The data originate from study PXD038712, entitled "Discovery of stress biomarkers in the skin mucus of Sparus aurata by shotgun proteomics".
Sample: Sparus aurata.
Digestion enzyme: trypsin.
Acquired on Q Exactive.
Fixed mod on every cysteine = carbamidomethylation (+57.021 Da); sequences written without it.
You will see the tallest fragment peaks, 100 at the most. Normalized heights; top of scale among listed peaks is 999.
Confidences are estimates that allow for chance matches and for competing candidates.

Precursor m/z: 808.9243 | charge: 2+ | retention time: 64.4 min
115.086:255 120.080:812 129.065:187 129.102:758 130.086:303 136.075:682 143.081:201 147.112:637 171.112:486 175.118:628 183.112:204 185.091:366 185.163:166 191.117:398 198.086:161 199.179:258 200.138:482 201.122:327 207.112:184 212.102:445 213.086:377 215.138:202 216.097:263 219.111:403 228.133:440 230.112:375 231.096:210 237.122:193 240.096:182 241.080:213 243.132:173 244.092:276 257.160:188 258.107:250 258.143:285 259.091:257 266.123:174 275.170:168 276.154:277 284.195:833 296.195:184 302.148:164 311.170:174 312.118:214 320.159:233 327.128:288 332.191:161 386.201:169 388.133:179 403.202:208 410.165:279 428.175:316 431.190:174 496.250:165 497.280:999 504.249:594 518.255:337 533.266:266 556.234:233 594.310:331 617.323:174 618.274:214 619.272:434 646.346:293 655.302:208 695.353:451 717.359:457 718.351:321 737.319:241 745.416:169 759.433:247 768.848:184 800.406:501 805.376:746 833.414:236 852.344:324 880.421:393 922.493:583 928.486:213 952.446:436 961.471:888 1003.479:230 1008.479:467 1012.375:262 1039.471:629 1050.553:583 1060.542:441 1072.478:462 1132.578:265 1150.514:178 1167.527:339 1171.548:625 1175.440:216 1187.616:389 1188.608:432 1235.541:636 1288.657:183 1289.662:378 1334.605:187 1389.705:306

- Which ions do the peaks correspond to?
  y1: 175.118
y5: 533.266
y6: 646.346
y7: 759.433
y8: 922.493
y9: 1050.553
y10: 1187.616
y10 2+: 594.310
y11: 1288.657
y12: 1389.705
b2: 228.133
b3-H2O: 311.170
a2: 200.138
parent-NH3 2+: 800.406
immonium Y: 136.075

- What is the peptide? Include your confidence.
  #1 NLTTHQYLLSEAAR (confidence 99%)

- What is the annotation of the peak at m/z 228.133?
  Ion b2 is the peak at m/z 228.133: the first 2 residues (NL), charge 1+.

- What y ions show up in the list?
  y1, y5, y6, y7, y8, y9, y10, y11 and y12.

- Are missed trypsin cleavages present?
  Missed sites: 0.

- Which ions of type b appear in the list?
  b2.